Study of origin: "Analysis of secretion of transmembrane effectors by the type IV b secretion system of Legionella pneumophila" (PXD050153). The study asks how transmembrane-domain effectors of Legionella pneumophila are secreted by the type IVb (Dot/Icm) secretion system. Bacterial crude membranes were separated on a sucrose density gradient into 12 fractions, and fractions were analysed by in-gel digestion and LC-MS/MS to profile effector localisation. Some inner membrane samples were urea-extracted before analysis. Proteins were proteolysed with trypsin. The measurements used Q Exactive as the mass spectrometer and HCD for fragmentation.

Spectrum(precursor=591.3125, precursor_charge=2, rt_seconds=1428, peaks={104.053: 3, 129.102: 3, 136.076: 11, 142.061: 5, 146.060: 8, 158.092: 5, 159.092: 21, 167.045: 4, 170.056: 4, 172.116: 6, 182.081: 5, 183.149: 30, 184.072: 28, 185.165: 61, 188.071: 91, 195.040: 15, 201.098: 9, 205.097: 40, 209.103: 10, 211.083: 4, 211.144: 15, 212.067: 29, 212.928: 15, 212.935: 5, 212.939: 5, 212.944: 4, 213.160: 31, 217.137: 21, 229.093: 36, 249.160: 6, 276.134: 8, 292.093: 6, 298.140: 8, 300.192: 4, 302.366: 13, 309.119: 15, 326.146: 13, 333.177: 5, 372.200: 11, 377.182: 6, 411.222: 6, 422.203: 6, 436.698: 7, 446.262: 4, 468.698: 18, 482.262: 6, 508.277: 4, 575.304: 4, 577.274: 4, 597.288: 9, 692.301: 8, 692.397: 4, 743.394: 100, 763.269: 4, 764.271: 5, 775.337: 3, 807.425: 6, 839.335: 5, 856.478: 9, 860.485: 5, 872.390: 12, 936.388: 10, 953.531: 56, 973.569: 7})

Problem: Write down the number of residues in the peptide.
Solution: Residue count: 11.

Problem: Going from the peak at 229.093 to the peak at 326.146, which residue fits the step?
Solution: A gap of 97.053 fits proline (P), residue mass 97.053.

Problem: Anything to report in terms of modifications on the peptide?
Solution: The answer is no.

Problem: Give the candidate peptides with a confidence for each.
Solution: NNPLPAELADK
P(correct): 99%

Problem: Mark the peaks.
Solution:
- y1-H2O, 129.102
- a2, 201.098
- b2-H2O, 211.083
- b2-NH3, 212.067
- b2, 229.093
- PAE internal, 298.140
- b3-NH3, 309.119
- b3, 326.146
- y3, 333.177
- y7(2+), 372.200
- LPAE internal, 411.222
- b4-NH3, 422.203
- y4, 446.262
- PAELA internal, 482.262
- PLPAE internal, 508.277
- y5, 575.304
- PAELAD internal, 597.288
- y7, 743.394
- y8, 856.478
- y9, 953.531

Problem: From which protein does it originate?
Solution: PNPLA domain-containing protein (I8Y58_002405, A0AAN5KT10), residues 22 to 32.

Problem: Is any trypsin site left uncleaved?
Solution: Zero missed sites.

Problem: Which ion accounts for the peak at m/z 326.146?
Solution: Peak m/z 326.146 -> b3: the first 3 residues (NNP), charge 1+.

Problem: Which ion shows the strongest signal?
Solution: The signal at m/z 743.394 corresponds to y7, namely the last 7 residues (PAELADK), charge 1+.